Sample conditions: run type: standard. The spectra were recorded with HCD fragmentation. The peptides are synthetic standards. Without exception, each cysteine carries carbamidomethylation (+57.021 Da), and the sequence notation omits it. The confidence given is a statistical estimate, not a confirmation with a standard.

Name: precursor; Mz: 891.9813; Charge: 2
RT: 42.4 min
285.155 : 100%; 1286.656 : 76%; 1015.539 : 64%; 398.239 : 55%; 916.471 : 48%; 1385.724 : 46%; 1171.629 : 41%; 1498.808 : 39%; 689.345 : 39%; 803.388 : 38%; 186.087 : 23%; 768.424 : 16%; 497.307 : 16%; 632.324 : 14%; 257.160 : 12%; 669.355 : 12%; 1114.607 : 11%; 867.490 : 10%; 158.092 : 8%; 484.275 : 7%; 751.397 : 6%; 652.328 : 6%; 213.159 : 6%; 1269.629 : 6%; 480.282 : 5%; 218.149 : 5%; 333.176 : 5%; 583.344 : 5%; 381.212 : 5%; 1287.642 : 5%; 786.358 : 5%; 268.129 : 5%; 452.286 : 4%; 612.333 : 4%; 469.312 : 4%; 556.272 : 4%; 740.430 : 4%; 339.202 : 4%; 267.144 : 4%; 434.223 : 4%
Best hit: NAVLVDGVVLNGPTTDAK [almost certain]
Modifications: none
Mass error: -2.4 ppm
Intensity explained: 96%
Bond coverage: 14 of 17
Order not fixed by the main ion series: N1-A2, P13-T14, A17-K18
Peak labels:
285.155 : 100% "b3"; 1286.656 : 76% "y13"; 1015.539 : 64% "y10"; 398.239 : 55% "b4"; 916.471 : 48% "y9"; 1385.724 : 46% "y14"; 1171.629 : 41% "y12"; 1498.808 : 39% "y15"; 689.345 : 39% "y7"; 803.388 : 38% "y8"; 186.087 : 23% "b2"; 768.424 : 16% "b8"; 497.307 : 16% "b5"; 632.324 : 14% "y6"; 257.160 : 12% "a3"; 669.355 : 12% "b7"; 1114.607 : 11% "y11"; 867.490 : 10% "b9"; 158.092 : 8% "a2"; 484.275 : 7% "n/a"; 751.397 : 6% "b8-17"; 652.328 : 6% "b7-17"; 213.159 : 6% "internal-VL"; 1269.629 : 6% "y13-17"; 480.282 : 5% "b5-17"; 218.149 : 5% "y2"; 333.176 : 5% "y3"; 583.344 : 5% "n/a"; 381.212 : 5% "b4-17"; 1287.642 : 5% "n/a"; 786.358 : 5% "y8-17"; 268.129 : 5% "b3-17"; 452.286 : 4% "n/a"; 612.333 : 4% "b6"; 469.312 : 4% "a5"; 556.272 : 4% "n/a"; 740.430 : 4% "a8"; 339.202 : 4% "n/a"; 267.144 : 4% "b3-18"; 434.223 : 4% "y4"